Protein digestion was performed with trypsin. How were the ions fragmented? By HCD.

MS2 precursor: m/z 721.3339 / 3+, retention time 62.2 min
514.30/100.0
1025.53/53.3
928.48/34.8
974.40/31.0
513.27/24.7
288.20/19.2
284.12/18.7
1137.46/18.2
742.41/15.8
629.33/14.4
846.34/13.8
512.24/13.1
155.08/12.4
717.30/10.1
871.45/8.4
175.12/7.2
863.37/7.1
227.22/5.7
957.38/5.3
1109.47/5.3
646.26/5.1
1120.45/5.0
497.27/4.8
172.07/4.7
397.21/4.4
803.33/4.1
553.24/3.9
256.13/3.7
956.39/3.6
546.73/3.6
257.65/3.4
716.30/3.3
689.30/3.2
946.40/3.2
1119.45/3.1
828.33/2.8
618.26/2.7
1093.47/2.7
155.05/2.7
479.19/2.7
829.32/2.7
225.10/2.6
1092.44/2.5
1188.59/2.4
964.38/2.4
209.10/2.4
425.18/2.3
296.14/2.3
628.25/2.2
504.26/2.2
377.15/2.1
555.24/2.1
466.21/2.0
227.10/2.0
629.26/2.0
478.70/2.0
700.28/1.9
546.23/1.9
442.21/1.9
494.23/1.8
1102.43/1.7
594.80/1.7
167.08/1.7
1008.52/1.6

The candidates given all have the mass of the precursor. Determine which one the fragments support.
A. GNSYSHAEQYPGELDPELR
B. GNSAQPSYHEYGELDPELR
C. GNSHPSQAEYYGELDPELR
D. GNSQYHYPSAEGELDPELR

Answer: A

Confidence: 99%
Peaks accounted for:
b2-NH3	155.05
internal-PG	155.08
b2	172.07
y1	175.12
internal-HA	209.10
internal-SH	225.10
internal-PE	227.10
y4++	257.65
internal-PGE	284.12
y2	288.20
internal-SHA	296.14
internal-PGEL	397.21
internal-SHAE	425.18
internal-HAEQ	466.21
b9-H2O++	478.70
b9-NH3++	479.19
y4-NH3	497.27
y9-H2O++	504.26
internal-PGELD	512.24
y9++	513.27
y4	514.30
y10++	594.80
a6	618.26
b6-H2O	628.25
y5	629.33
b6	646.26
a7	689.30
b7-NH3	700.28
b7	717.30
y6	742.41
b8-H2O	828.33
b8-NH3	829.32
b8	846.34
y7	871.45
y8	928.48
a9	946.40
b9-H2O	956.39
b9-NH3	957.38
b9	974.40
y9	1025.53
a10	1109.47
b10-H2O	1119.45
b10-NH3	1120.45
b10	1137.46
y10	1188.59